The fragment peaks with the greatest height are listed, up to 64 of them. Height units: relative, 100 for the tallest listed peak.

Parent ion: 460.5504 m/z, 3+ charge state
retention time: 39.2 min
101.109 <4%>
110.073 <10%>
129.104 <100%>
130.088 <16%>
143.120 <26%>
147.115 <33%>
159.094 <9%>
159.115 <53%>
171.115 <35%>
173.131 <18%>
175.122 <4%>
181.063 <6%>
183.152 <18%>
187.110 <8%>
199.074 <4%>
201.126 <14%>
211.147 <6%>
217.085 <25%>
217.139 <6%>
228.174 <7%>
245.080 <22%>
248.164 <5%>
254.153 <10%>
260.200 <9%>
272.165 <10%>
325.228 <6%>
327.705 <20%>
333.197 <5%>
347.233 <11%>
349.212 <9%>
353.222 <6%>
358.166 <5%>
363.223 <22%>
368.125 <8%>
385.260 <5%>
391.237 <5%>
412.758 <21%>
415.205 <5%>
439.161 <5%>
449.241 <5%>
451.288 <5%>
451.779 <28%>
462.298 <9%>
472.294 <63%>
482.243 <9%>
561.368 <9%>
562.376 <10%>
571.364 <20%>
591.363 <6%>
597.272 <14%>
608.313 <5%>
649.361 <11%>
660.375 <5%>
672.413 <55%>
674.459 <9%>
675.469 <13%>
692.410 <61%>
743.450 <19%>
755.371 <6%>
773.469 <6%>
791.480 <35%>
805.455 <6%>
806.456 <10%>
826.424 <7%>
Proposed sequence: SVDDHAFSSTWK - high, 99%
Chemical formula: C61H86N16O21
Intensity explained: 27%
Backbone bonds with an ion: 6 of 11
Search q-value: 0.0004
Residues whose order the peaks leave open: S1-V2, A6-F7, S8-T10
Ion assignments: 147.115 y1 +K | 333.197 y2 +W | 608.313 y5 +SST | 826.424 y7 +AF | 482.243 y8++ +H | 597.272 y10++ +DD | 187.110 b2 +SV | 129.104 y1-H2O | 130.088 y1-NH3 | 159.115 a2 | 101.109 imm. K | 110.073 imm. H | 159.094 imm. W

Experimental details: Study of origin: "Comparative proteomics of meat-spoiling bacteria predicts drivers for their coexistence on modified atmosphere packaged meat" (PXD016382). Proteins were digested with trypsin. Fragmentation: HCD; instrument: Q Exactive HF-X.